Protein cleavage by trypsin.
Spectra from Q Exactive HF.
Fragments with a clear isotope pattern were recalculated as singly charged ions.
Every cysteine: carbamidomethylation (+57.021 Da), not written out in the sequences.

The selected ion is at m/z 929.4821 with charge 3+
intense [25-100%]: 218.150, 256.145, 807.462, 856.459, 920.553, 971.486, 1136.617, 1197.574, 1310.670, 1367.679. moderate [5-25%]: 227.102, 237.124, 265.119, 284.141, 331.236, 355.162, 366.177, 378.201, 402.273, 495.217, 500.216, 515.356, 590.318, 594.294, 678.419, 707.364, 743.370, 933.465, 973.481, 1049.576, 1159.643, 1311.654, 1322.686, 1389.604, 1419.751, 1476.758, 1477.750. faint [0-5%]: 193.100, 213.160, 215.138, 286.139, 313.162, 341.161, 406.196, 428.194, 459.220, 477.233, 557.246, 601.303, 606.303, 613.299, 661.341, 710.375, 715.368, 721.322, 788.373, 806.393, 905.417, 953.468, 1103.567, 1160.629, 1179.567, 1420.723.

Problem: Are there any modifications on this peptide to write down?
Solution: None to report.

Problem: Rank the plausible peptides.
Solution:
  TYIVEHLDPELGPWSELEYIAIAK [0.99]

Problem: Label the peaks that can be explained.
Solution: 218.150 -> y2 +AK, 331.236 -> y3 +I, 402.273 -> y4 +A, 515.356 -> y5 +I, 678.419 -> y6 +Y, 807.462 -> y7 +E, 920.553 -> y8 +L, 1049.576 -> y9 +E, 1136.617 -> y10 +S, 1322.686 -> y11 +W, 1419.751 -> y12 +P, 710.375 -> y12++, 1476.758 -> y13 +G, 265.119 -> b2 +TY, 378.201 -> b3 +I, 606.303 -> b5 +VE, 743.370 -> b6 +H, 856.459 -> b7 +L, 971.486 -> b8 +D, 1197.574 -> b10 +PE, 1310.670 -> b11 +L, 1367.679 -> b12 +G, 953.468 -> b8-H2O, 477.233 -> b8-H2O++, 1179.567 -> b10-H2O, 1311.654 -> b23-H2O++, 237.124 -> a2, 213.160 -> int IV, 227.102 -> int PE, 256.145 -> int PW-CO, 284.141 -> int PW, 341.161 -> int GPW, 366.177 -> int VEH, 406.196 -> int LEY, 428.194 -> int GPWS, 495.217 -> int EHLD, 500.216 -> int PWSE, 613.299 -> int PWSEL, 1477.750 -> y13 13C

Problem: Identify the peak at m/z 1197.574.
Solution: The peak at m/z 1197.574 is b10: the first 10 residues (TYIVEHLDPE), charge 1+.

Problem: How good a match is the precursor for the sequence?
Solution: Computed m/z 929.4811, giving +1.1 ppm error.